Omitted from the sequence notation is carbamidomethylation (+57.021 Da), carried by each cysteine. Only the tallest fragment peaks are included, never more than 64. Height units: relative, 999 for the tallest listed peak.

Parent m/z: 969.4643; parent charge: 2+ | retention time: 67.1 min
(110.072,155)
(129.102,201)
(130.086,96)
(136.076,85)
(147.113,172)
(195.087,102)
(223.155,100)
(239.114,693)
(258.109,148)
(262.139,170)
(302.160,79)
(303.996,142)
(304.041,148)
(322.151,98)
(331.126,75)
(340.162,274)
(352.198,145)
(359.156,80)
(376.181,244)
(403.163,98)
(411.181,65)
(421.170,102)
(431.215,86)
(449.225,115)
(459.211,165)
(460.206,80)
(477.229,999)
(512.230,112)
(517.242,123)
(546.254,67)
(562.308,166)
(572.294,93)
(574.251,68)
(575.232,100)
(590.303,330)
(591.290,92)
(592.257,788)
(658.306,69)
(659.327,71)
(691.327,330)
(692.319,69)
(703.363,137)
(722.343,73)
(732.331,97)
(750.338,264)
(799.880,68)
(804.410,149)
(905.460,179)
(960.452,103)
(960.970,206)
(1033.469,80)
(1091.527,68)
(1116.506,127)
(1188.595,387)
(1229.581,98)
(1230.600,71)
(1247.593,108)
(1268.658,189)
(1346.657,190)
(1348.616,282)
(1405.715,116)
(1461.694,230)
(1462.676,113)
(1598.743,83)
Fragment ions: 147.113 [y1]; 262.139 [y2]; 592.257 [y5]; 691.327 [y6]; 804.410 [y7]; 905.460 [y8]; 1091.527 [y9]; 1188.595 [y10]; 1348.616 [y11]; 1461.694 [y12]; 1598.743 [y13]; 799.880 [y13++]; 239.114 [b2]; 340.162 [b3]; 477.229 [b4]; 590.303 [b5]; 750.338 [b6]; 1033.469 [b8]; 517.242 [b8++]; 1247.593 [b10]; 1346.657 [b11]; 129.102 [y1-H2O]; 130.086 [y1-NH3]; 359.156 [y3-H2O]; 460.206 [y4-H2O]; 574.251 [y5-H2O]; 575.232 [y5-NH3]; 322.151 [b3-H2O]; 459.211 [b4-H2O]; 572.294 [b5-H2O]; 732.331 [b6-H2O]; 1116.506 [b9-H2O]; 1229.581 [b10-H2O]; 722.343 [b12-NH3++]; 449.225 [a4]; 562.308 [a5]; 960.452 [precursor-H2O++]; 331.126 [internal NTN(+0.98)]; 352.198 [internal THI]; 411.181 [internal HIC]; 512.230 [internal THIC]; 110.072 [imm H]
Likeliest peptide: THTHICPWTIVNTN(+0.98)DK (moderate) or THTHICPWTIVN(+0.98)TNDK (very weak)
From protein: ADP/GDP-polyphosphate phosphotransferase (ppk2, A0AAI8MHA8)
Protein positions: 218-233
Organism: Helicobacter cinaedi

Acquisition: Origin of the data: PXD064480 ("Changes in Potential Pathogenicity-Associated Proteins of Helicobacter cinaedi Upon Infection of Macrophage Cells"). Sample from Helicobacter cinaedi CCUG 18818 = ATCC BAA-847. Recorded for this sample: strain: ATCC BAA-847. Proteins were cut into peptides with trypsin. The spectra were recorded on Q Exactive HF.